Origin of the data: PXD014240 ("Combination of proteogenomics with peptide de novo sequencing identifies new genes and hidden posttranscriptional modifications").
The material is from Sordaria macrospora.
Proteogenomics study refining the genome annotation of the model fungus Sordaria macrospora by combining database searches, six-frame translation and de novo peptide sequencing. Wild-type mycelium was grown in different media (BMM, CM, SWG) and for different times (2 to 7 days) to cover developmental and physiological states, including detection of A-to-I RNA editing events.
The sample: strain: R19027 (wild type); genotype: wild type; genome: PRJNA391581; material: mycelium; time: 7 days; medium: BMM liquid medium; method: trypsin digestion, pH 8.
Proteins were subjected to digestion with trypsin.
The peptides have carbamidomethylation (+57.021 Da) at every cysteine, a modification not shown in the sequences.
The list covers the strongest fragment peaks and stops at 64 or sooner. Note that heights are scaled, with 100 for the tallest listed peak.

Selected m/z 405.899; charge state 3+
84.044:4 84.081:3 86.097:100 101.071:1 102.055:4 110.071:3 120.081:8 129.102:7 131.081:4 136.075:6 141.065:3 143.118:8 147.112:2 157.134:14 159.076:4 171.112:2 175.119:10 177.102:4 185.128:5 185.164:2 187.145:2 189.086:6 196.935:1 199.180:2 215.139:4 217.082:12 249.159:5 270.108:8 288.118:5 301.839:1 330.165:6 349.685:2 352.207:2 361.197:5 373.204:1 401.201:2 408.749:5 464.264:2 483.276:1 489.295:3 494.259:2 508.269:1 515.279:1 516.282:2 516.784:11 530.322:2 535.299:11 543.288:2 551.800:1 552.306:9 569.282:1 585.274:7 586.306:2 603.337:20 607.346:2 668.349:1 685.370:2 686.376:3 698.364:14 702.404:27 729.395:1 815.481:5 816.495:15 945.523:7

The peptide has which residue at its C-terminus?
Arginine, symbol R.

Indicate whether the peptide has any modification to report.
Nope.

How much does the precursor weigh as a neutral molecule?
1214.675 Da. Working: subtract the proton mass 1.00728 from the m/z, then multiply by 3.

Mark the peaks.
84.044 [immonium E-H2O], 84.081 [immonium K-NH3], 86.097 [immonium L/I], 102.055 [immonium E], 131.081 [internal-AS-CO], 141.065 [internal-AS-H2O], 157.134 [a2+], 159.076 [internal-AS], 175.119 [y1+], 185.128 [b2+], 189.086 [internal-SE-CO], 217.082 [internal-SE], 270.108 [internal-ASE-H2O], 288.118 [internal-ASE], 330.165 [internal-SEI], 361.197 [y2+], 373.204 [a4+], 401.201 [b4+], 464.264 [y7-NH3++], 489.295 [y3+], 516.282 [y8++], 543.288 [y9-NH3++], 551.800 [y9++], 586.306 [y4-NH3+], 603.337 [y4+], 685.370 [y5-NH3+], 702.404 [y5+], 815.481 [y6+]

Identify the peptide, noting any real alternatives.
#1 IASEIVNKWR	confident